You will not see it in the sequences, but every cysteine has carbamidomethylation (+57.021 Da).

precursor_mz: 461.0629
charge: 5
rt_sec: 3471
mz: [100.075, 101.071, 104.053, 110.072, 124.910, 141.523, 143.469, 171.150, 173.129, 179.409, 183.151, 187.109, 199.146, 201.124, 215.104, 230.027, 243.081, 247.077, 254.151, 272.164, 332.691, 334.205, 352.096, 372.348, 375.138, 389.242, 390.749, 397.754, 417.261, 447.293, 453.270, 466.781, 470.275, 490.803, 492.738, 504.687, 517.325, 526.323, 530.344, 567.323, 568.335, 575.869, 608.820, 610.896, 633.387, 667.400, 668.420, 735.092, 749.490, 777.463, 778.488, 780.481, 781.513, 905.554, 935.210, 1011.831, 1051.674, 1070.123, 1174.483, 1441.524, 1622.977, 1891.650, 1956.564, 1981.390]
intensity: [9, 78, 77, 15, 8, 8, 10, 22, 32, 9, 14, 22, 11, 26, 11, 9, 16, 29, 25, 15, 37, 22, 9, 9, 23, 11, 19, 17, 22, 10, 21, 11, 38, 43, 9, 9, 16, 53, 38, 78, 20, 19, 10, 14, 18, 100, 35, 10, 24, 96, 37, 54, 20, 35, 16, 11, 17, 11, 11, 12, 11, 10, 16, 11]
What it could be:
#1 VVRDPPLQMDVASILHLNRK - confident, 99%
Mods: none
Monoisotopic mass: 2300.2787 Da
Error: -0.3 ppm
Cleavages seen: 13 of 19
Source protein: Pappalysin-1 (PAPPA, Q13219)
Organism: Homo sapiens
Measured neutral mass: 2300.278 Da
Residues whose order the peaks leave open: R3-D4, M9-V11, N18-K20
Explained peaks:
imm. Q 101.07
imm. M 104.05
imm. H 110.07
a2 171.15
SI-CO internal 173.13
DV-CO internal 187.11
b2 199.15
SI internal 201.12
DV internal 215.10
MD internal 247.08
ASI-H2O internal 254.15
ASI internal 272.16
b6++ 332.69
y5++ 334.21
QMD internal 375.14
y6++ 390.75
y3 417.26
y7++ 447.29
b8++ 453.27
b4 470.28
y8++ 490.80
y9-H2O++ 517.33
y9++ 526.32
y4 530.34
b5 567.32
y5 667.40
b7 777.46
y6 780.48

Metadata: Taxon: Homo sapiens. The protease used was trypsin. MS/MS fragmentation: HCD.